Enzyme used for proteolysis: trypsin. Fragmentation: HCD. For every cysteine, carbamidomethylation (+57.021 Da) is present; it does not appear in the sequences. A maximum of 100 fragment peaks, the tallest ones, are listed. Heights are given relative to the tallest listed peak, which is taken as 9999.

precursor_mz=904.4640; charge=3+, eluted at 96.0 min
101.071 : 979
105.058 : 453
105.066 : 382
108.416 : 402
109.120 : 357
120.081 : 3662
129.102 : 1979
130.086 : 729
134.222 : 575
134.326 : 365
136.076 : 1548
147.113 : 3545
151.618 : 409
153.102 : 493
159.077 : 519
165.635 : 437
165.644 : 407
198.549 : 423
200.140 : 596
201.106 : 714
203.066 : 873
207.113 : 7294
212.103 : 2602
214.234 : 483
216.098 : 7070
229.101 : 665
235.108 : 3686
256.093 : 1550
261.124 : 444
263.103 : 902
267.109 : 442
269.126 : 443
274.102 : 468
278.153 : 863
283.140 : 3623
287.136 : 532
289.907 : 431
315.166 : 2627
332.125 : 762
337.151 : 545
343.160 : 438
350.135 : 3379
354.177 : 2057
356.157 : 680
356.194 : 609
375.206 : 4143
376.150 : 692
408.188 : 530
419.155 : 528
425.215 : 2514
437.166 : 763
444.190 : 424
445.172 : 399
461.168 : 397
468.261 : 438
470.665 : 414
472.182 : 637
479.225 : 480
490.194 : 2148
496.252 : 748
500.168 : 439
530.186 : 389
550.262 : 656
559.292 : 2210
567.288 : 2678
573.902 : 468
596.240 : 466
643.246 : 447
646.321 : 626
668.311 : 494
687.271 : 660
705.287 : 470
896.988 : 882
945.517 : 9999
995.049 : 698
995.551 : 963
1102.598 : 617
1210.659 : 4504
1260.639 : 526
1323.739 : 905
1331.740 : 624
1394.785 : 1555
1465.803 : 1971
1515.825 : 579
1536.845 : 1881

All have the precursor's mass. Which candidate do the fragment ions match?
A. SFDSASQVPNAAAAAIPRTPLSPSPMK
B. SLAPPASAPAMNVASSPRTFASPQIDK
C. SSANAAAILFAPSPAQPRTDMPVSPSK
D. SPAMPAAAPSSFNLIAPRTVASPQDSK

Option A. b and y ions that find a matching peak: 17 for A, 1 for B, 2 for C and 1 for D.

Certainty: confident
Annotated peaks:
101.071 Q immonium
120.081 F immonium
129.102 y1-H2O
130.086 y1-NH3
147.113 y1
159.077 internal SA
201.106 internal PM-CO
203.066 internal DS
207.113 a2
212.103 internal PN
216.098 internal SQ
229.101 internal PM
235.108 b2
256.093 internal DSA-H2O
261.124 y2-NH3
263.103 internal FD
269.126 internal ASQ-H2O
274.102 internal DSA
278.153 y2
283.140 internal PNA
287.136 internal ASQ
315.166 internal SQV
332.125 b3-H2O
350.135 b3
354.177 internal PNAA
375.206 y3
419.155 b4-H2O
425.215 internal PNAAA
437.166 b4
490.194 b5-H2O
496.252 internal PNAAAA
559.292 y5
646.321 y6
705.287 b7-H2O
896.988 y18++
945.517 y19++
995.049 y20++
995.551 y20++ isotope
1102.598 y22++
1210.659 y11
1323.739 y12
1394.785 y13
1465.803 y14
1536.845 y15